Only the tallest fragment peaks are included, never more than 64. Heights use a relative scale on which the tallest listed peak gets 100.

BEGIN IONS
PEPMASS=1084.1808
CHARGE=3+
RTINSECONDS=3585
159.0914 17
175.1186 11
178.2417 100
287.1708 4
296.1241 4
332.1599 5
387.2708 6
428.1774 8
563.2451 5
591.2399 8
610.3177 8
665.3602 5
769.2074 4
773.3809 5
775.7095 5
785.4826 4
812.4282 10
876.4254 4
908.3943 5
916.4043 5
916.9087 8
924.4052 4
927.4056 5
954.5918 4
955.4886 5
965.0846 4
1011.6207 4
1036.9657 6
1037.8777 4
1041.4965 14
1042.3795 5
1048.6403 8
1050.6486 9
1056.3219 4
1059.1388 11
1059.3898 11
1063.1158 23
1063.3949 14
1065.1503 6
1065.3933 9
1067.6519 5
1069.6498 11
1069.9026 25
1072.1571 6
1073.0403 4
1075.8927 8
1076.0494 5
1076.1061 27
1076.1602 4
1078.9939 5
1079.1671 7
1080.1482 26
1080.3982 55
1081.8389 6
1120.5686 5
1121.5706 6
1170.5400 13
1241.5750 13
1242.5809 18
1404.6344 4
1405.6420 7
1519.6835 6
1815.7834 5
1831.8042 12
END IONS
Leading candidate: YPAVINDISFWLPSENYAENDFYDLVR 0.90
Mods: none
Formula: C152H212N34O46
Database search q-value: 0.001
What each peak is: imm(W) at 159.0914; y1 at 175.1186; b3 at 332.1599; y3 at 387.2708; y5 at 665.3602; b7 at 773.3809; y6 at 812.4282; y15^2+ at 916.4043; y15^2+ 13C at 916.9087; b9-H2O at 955.4886; y8 at 1041.4965; b10 at 1120.5686; b10 13C at 1121.5706; y9 at 1170.5400; y10 at 1241.5750; y10 13C at 1242.5809; y11 at 1404.6344; y11 13C at 1405.6420; y15 at 1831.8042

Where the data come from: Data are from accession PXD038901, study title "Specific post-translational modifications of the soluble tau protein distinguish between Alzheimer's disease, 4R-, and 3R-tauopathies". Species of origin: Homo sapiens. Conditions of this sample: material: post mortem brain cortex. The sample was digested using trypsin. Spectra were recorded on Orbitrap Fusion Lumos using HCD fragmentation.